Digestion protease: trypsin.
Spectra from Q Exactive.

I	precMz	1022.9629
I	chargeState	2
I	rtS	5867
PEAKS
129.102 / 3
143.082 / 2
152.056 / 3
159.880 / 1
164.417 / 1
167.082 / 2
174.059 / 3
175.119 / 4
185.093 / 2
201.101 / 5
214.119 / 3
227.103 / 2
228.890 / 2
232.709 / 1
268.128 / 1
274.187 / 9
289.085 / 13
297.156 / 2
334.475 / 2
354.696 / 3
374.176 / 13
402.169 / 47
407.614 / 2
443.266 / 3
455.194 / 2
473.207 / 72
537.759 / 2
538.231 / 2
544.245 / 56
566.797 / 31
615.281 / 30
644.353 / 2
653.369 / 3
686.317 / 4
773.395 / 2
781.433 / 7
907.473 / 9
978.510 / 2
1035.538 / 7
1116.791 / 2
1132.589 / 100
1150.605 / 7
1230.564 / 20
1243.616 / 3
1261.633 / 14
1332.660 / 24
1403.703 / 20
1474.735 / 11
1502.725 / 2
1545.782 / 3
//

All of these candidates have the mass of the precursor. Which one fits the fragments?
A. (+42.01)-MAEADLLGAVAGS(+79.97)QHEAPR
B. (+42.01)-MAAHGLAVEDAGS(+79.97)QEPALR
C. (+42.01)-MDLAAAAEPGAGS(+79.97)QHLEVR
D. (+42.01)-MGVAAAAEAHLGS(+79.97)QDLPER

Chosen: C ((+42.01)-MDLAAAAEPGAGS(+79.97)QHLEVR).

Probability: 99%
Assignments:
| m/z | ion |
|---|---|
| 143.082 | int. AA |
| 174.059 | b1 |
| 175.119 | y1 |
| 214.119 | int. AAA |
| 227.103 | int. EP |
| 274.187 | y2 |
| 289.085 | b2 |
| 374.176 | a3 |
| 402.169 | b3 |
| 455.194 | b4-H2O |
| 473.207 | b4 |
| 544.245 | b5 |
| 566.797 | y11-H3PO4++ |
| 615.281 | b6 |
| 653.369 | y5 |
| 686.317 | b7 |
| 773.395 | y16-H3PO4++ |
| 781.433 | y6 |
| 907.473 | y8-H3PO4 |
| 978.510 | y9-H3PO4 |
| 1035.538 | y10-H3PO4 |
| 1132.589 | y11-H3PO4 |
| 1230.564 | y11 |
| 1261.633 | y12-H3PO4 |
| 1332.660 | y13-H3PO4 |
| 1403.703 | y14-H3PO4 |
| 1474.735 | y15-H3PO4 |
| 1545.782 | y16-H3PO4 |